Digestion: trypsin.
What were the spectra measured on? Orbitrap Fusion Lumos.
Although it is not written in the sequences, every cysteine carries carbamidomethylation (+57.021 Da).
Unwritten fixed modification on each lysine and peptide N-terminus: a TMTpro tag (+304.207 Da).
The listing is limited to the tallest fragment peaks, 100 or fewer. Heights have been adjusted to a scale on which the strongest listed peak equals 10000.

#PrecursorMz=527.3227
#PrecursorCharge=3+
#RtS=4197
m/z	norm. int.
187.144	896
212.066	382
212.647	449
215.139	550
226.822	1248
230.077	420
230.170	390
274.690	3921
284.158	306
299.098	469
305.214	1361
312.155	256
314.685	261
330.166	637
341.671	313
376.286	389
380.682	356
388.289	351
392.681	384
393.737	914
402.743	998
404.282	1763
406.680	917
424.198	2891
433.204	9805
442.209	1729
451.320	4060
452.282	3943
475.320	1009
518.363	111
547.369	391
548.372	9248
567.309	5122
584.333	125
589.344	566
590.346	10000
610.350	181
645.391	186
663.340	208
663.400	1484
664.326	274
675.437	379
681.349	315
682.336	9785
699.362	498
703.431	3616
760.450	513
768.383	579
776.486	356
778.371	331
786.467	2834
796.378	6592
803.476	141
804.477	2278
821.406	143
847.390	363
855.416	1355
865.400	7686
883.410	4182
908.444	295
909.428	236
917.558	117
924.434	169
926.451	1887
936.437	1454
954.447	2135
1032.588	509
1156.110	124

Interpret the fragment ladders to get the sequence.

The precursor appears at m/z 527.3227 with charge 3+; its neutral mass is 1578.946 Da.

y series from the C-terminal end, starting value H2O + H+ (19.018):
y1 451.320: +432.302 = K(+304.21)
y2 548.372: +97.052 = P
y3 663.400: +115.028 = D
y4 776.486: +113.086 = L/I
From the final y ion to the whole peptide (MH+): 803.47 = residues left unassigned

From the N-terminus, the b series, with one proton (1.007) as its origin:
b1 404.282: +403.275 = V with the terminal +304.21
b2 475.320: +71.038 = A
b3 590.346: +115.026 = D
b4 703.431: +113.085 = L/I
b5 804.477: +101.046 = T
b6 917.558: +113.081 = L/I
b7 1032.588: +115.030 = D
Spacing between the final b ion and MH+ minus water: 529.35 = a mass that would fit K(+304.21) + P

Assigned peptide VADITLDPK, theoretical mass 1578.948 Da. These steps cannot tell L from I.

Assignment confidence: 99%
Interpreted peaks: 274.690 is y2^2; 305.214 is intact tag; 312.155 is internal-DIT-18; 330.166 is internal-DIT; 376.286 is a1; 404.282 is b1; 451.320 is y1; 475.320 is b2; 548.372 is y2; 590.346 is b3; 645.391 is y3-18; 663.400 is y3; 675.437 is a4; 703.431 is b4; 776.486 is y4; 786.467 is b5-18; 804.477 is b5; 917.558 is b6; 1032.588 is b7